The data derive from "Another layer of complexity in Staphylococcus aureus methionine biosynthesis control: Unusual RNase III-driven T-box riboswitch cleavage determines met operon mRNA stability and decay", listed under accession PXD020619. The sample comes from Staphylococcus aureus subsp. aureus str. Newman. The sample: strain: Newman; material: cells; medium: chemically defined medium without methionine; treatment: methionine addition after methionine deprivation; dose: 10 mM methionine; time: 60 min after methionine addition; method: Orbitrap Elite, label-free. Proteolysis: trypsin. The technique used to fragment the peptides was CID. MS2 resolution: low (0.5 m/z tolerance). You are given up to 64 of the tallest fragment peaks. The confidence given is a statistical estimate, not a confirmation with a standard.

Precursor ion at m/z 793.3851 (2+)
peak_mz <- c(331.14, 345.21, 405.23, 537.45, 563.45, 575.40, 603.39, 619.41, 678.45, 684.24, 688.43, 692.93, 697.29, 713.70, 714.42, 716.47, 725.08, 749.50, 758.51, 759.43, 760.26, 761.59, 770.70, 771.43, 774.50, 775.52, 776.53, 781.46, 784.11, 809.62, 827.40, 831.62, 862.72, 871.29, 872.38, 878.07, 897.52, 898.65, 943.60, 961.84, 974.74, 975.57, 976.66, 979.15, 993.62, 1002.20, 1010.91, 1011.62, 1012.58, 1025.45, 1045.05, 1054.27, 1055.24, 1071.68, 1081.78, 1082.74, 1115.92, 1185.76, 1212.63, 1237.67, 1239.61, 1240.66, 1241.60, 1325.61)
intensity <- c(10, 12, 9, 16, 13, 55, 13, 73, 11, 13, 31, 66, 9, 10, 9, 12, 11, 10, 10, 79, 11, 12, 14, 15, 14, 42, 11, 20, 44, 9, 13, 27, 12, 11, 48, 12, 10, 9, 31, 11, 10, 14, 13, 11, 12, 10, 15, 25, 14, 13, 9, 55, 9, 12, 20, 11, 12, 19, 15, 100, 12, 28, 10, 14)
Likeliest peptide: [+57.0215]-GSFPQDVNFYINK
Estimated confidence: 50%
Alternative assignments: another sequence or form [50%]
Neutral mass: 1584.756 Da
Identified fragments: 331.14 b3-H2O; 537.45 y4; 619.41 y10++; 692.93 y11++; 771.43 b7-NH3; 781.46 y6-NH3; 784.11 prec-H2O++; 897.52 y7; 1212.63 b10; 1237.67 y10; 1325.61 b11